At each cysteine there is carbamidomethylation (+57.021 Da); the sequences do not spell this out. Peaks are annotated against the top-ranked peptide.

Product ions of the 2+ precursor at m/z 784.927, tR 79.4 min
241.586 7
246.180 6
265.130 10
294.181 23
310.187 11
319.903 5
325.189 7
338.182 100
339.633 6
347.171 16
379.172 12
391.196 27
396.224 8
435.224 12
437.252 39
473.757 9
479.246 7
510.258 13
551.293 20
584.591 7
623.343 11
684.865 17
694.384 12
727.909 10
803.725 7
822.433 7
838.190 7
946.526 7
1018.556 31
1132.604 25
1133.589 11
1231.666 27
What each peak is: 294.181 (y2 +FK), 510.258 (y4 +SE), 623.343 (y5 +L), 694.384 (y6 +A), 822.433 (y7 +Q), 1018.556 (y9 +PV), 1132.604 (y10 +N), 1231.666 (y11 +V), 684.865 (y12++ +H), 338.182 (b2 +K[Lactyl]H), 437.252 (b3 +V), 551.293 (b4 +N), 946.526 (b8), 473.757 (b8++), 310.187 (a2), 325.189 (int. PVQ), 396.224 (int. PVQA)
Peptide: K[Lactyl]HVNPVQALSEFK
Reliability: leaning

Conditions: Organism of origin: Homo sapiens. Recorded for this sample: strain: HepG2; material: cells; health: hepatoblastoma; genotype: SIRT1 knockout; extract: lysine lactylation peptide enrichment (pan anti-Kla). The proteins were cleaved with trypsin. Tandem mass spectra were obtained on Q Exactive HF by means of HCD fragmentation.